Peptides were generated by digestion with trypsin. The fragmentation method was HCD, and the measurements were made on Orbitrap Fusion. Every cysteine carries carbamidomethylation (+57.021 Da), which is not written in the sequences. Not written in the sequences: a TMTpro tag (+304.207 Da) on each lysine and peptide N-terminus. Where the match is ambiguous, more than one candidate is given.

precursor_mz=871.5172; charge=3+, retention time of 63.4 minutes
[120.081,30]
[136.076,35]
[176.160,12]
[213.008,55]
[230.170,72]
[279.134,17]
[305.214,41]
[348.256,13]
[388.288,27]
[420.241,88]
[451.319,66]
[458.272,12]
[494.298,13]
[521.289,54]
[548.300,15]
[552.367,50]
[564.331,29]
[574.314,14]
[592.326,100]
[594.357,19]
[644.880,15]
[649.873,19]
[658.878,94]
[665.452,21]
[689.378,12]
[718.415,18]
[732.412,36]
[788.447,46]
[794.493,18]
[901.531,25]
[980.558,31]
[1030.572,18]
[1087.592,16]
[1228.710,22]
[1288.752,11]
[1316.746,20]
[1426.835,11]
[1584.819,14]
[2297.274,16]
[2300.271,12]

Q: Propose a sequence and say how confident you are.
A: DTAPVLEGLKGEEITK
Certainty: confident
Runners-up: none close

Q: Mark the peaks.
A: 305.214 -> tag ion; 420.241 -> b1+; 451.319 -> y1+; 521.289 -> b2+; 552.367 -> y2+; 564.331 -> a3+; 574.314 -> b3-H2O+; 592.326 -> b3+; 665.452 -> y3+; 689.378 -> b4+; 788.447 -> b5+; 794.493 -> y4+; 901.531 -> b6+; 980.558 -> y6+; 1030.572 -> b7+; 1087.592 -> b8+

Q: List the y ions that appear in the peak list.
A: y1, y2, y3, y4 and y6.

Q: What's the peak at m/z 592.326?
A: m/z 592.326 represents b3+, namely the first 3 residues (DTA), charge 1+.

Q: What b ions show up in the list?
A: b1, b2, b3, b4, b5, b6, b7 and b8.

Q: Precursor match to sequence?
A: Error in ppm: +1.7 (calculated m/z 871.5157).